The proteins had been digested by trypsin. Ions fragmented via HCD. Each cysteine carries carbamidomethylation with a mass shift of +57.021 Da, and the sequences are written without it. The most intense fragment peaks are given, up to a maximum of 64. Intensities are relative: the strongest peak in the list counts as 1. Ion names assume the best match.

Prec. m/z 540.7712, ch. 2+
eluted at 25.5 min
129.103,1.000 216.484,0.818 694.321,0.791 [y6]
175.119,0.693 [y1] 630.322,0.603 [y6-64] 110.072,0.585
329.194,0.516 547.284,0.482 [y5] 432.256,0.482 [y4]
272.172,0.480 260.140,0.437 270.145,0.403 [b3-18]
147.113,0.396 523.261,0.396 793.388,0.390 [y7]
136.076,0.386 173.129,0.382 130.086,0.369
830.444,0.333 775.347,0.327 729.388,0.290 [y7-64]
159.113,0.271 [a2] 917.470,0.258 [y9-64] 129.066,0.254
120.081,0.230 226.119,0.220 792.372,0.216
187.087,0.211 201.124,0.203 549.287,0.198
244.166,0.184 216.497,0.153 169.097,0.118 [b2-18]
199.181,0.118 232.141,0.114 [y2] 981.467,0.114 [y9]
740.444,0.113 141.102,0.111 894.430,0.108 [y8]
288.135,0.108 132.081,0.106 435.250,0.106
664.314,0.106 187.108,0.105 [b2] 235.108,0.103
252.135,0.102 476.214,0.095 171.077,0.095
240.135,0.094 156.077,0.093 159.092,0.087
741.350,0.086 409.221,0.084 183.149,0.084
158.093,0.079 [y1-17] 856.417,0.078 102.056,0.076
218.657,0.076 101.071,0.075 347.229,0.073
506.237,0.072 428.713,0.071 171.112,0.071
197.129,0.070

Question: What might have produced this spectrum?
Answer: VSTVM[Oxidation]DTVGR
Probability correct: 99%

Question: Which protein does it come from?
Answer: Complex I assembly factor ACAD9, mitochondrial (ACAD9, Q9H845, Homo sapiens), residues 460 to 469.

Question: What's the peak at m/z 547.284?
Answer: Peak at m/z 547.284, assigned y5: the last 5 residues (DTVGR), charge 1+.

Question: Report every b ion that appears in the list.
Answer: b2.

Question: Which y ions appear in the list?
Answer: y1, y2, y4, y5, y6, y7, y8 and y9.